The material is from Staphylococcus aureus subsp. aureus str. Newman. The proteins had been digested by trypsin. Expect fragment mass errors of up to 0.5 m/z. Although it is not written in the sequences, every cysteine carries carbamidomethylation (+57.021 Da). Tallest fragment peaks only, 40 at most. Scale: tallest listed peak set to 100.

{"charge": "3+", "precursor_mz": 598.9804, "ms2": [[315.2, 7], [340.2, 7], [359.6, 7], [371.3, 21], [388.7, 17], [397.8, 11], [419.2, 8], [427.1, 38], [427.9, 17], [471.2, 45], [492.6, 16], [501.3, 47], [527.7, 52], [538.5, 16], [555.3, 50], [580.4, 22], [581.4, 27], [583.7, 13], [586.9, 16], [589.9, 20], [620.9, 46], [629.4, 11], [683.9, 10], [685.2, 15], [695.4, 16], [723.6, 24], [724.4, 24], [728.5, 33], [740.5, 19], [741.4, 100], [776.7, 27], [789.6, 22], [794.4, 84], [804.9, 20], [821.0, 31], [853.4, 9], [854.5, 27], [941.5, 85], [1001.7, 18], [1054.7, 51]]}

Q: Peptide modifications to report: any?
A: Yes, it is modified: a heavy SILAC label on K15.

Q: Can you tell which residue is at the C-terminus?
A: Lysine (K).

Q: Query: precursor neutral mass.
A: Neutral mass = 3 × (m/z − 1.00728) = 1793.919 Da.

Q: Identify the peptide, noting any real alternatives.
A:
#1 HELLDSVFLWQSGQK[Label:13C(6)15N(2)] [99%]

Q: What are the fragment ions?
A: y6 741.4; b8 941.5; b7 794.4; b9++ 527.7; b9 1054.7; y5 555.3; y8++ 501.3; b10++ 620.9; b8++ 471.2; b12++ 728.5; b14++ 821.0; y7 854.5; y6-NH3 724.4; y6++ 371.3; y8 1001.7; b7-H2O++ 388.7; b6 695.4; b11++ 685.2; b7++ 397.8; y3 340.2

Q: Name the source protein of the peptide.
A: Uncharacterized protein (NWMN_0711, A0A0H3KF44), residues 46 to 60.

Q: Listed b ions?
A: b6, b7, b8, b9, b10, b11, b12 and b14.